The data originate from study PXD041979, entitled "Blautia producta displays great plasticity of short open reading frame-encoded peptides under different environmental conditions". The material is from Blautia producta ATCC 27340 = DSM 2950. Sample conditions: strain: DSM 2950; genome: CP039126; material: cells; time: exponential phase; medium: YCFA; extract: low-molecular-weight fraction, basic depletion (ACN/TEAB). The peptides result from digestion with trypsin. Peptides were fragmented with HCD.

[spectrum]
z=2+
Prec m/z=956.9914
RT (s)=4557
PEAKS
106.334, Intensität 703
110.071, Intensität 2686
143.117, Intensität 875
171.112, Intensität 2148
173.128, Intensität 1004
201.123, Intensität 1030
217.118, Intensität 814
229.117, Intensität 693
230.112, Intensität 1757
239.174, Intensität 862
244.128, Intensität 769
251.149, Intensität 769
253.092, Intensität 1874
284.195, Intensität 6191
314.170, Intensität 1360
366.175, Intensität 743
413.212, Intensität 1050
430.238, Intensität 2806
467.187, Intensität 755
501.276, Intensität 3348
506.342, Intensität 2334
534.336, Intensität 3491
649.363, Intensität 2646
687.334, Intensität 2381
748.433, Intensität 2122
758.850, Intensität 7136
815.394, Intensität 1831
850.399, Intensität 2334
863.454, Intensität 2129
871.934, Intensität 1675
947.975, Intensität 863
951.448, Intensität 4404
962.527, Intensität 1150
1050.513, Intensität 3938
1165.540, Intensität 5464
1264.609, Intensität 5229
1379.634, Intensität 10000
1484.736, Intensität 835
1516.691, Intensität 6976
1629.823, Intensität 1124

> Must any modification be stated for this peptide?
The answer is no.

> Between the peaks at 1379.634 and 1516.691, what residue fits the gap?
Delta = 137.057; match: histidine (H) (residue mass 137.059).

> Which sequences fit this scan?
GILLHDVDVTYGEAPGTR
P(correct): 99%

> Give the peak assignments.
430.238 y4; 501.276 y5; 687.334 y7; 850.399 y8; 951.448 y9; 1050.513 y10; 1165.540 y11; 1264.609 y12; 1379.634 y13; 1516.691 y14; 758.850 y14++; 815.394 y15++; 871.934 y16++; 171.112 b2; 284.195 b3; 534.336 b5; 649.363 b6; 748.433 b7; 863.454 b8; 962.527 b9; 413.212 y4-NH3; 143.117 a2; 506.342 a5; 947.975 parent-H2O++; 173.128 int VT-CO; 201.123 int VT; 251.149 int LH; 253.092 int HD; 314.170 int VDV; 366.175 int LHD; 467.187 int HDVD; 110.071 imm H